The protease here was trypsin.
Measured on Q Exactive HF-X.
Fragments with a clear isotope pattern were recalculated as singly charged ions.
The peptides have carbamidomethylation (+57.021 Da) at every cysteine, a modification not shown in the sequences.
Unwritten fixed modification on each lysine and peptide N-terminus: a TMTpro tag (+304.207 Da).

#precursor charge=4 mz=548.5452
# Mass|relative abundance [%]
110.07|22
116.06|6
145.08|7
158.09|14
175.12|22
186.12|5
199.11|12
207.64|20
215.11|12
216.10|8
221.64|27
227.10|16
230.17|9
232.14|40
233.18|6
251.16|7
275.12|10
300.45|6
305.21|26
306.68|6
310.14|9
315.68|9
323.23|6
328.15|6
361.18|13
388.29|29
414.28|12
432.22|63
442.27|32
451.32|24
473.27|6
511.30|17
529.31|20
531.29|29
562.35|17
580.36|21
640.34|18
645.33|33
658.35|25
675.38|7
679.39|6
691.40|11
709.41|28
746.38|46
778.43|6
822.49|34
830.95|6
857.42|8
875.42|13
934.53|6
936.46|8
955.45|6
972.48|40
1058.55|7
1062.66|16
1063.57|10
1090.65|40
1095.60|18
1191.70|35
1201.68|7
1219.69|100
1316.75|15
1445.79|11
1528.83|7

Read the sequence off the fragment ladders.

The 4+ precursor ion, m/z 548.5452, has neutral mass 2190.152 Da.

In the y series, reading runs from the C-terminus and begins at water plus a proton (19.018):
y1 175.12: +156.10 = R
y2 232.14: +57.02 = G
y3 361.18: +129.04 = E
y4 432.22: +71.04 = A
y5 531.29: +99.07 = V
y6 645.33: +114.04 = N
y7 746.38: +101.05 = T
y8 875.42: +129.04 = E
y9 972.48: +97.06 = P
Intact peptide (MH+) less the final y ion: 1218.68 = a gap, not read here

b series (read from the N-terminus; start 1.007, a proton):
b1 442.27: +441.26 = H with the terminal +304.21
b2 529.31: +87.04 = S
b3 658.35: +129.04 = E
b4 1090.65: +432.30 = K(+304.21)
b5 1219.69: +129.04 = E
b6 1316.75: +97.06 = P
b7 1445.79: +129.04 = E

The assignment is HSEKEPETNVAEGR, and calculation gives its mass as 2190.153 Da.

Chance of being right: 99%
Ion assignments: immonium H = 110.07 | y1-NH3 = 158.09 | y1 = 175.12 | internal-EP-CO = 199.11 | y2-NH3 = 215.11 | internal-TN = 216.10 | b1++ = 221.64 | internal-EP = 227.10 | y2 = 232.14 | cleaved tag = 305.21 | internal-PET-H2O = 310.14 | internal-PET = 328.15 | y3 = 361.18 | a1 = 414.28 | y4 = 432.22 | b1 = 442.27 | b2-H2O = 511.30 | b2 = 529.31 | y5 = 531.29 | internal-EK = 562.35 | b3-H2O = 640.34 | y6 = 645.33 | b3 = 658.35 | internal-EKE = 691.40 | y7 = 746.38 | internal-SEKE = 778.43 | b9++ = 830.95 | y8-H2O = 857.42 | y8 = 875.42 | y9-NH3 = 955.45 | y9 = 972.48 | a4 = 1062.66 | b4 = 1090.65 | a5 = 1191.70 | b5-H2O = 1201.68 | b5 = 1219.69 | b6 = 1316.75 | b7 = 1445.79 | b8-H2O = 1528.83